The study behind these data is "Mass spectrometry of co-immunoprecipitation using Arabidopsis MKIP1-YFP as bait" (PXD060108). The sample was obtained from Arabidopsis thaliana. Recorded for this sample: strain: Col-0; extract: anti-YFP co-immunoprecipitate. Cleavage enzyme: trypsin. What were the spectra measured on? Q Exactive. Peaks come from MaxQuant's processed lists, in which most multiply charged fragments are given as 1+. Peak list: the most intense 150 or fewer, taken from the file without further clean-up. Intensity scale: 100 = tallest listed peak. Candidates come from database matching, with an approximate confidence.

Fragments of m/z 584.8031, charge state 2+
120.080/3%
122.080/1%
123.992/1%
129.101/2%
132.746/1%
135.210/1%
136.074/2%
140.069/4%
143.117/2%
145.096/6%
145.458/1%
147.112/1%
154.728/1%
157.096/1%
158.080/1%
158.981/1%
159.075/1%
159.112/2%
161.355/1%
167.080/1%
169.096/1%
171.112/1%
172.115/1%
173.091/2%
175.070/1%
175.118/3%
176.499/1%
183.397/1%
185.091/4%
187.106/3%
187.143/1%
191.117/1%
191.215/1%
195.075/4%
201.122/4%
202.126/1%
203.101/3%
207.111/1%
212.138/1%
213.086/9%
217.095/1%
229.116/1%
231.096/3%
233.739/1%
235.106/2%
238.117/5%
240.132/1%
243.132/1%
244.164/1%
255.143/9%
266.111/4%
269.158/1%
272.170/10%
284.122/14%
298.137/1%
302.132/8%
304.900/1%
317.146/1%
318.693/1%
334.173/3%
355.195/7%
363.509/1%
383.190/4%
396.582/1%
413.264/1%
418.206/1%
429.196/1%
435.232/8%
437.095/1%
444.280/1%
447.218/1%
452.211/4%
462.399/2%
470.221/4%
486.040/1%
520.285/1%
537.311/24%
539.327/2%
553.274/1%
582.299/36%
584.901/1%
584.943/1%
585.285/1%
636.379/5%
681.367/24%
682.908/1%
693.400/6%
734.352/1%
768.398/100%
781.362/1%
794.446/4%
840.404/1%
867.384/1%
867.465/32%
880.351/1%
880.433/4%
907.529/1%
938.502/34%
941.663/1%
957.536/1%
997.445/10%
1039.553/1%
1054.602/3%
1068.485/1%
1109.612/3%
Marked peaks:
* 175.118 = y1 +R
* 272.170 = y2 +P
* 435.232 = y3 +Y
* 582.299 = y4 +F
* 681.367 = y5 +V
* 768.398 = y6 +S
* 867.465 = y7 +V
* 938.502 = y8 +A
* 1039.553 = y9 +T
* 231.096 = b2 +ET
* 302.132 = b3 +A
* 255.143 = y2-NH3
* 418.206 = y3-NH3
* 213.086 = b2-H2O
* 284.122 = b3-H2O
* 383.190 = b4-H2O
* 470.221 = b5-H2O
* 203.101 = a2
* 143.117 = int(AV-CO)
* 145.096 = int(TA-CO)
* 159.112 = int(VS-CO)
* 169.096 = int(VS-H2O)
* 171.112 = int(AV)
* 173.091 = int(TA)
* 187.106 = int(VS)
* 334.173 = int(SVF)
* 120.080 = F immonium
* 136.074 = Y immonium
Possible peptides:
1. ETAVSVFYPR, probability 0.99
PTMs: none | Formula: C54H81N13O16 | Share of listed intensity explained: 70% | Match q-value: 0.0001 | Neutral mass: 1167.592 Da | Stretches of unproven order: none